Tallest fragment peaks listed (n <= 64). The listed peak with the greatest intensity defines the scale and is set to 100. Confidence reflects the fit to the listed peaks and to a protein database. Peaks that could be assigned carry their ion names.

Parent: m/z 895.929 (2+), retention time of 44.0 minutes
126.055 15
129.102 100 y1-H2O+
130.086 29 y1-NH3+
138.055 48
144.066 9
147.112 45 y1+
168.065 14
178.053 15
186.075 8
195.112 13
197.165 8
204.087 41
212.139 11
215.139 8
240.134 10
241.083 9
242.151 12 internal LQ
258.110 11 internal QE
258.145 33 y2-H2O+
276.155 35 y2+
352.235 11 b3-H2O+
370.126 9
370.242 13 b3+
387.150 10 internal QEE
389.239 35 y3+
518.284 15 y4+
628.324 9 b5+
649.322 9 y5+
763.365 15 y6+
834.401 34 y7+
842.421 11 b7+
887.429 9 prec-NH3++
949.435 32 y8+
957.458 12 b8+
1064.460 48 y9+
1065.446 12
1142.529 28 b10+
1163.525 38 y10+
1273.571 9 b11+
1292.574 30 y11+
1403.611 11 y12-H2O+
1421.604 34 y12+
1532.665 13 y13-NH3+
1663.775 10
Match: KLQEEVDDANMELEK
Estimated probability: 99%
Also possible: none found
Explained intensity: 74%
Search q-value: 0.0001
Protein match: Myosin motor domain-containing protein (DPMN_026642, A0A9D4RDQ0)
Position in protein: 1317-1331
Protein's organism: Dreissena polymorpha

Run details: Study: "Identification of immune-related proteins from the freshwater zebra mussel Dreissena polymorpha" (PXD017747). Sample organism: Dreissena polymorpha. The digest was prepared with trypsin. Recorded on Q Exactive HF.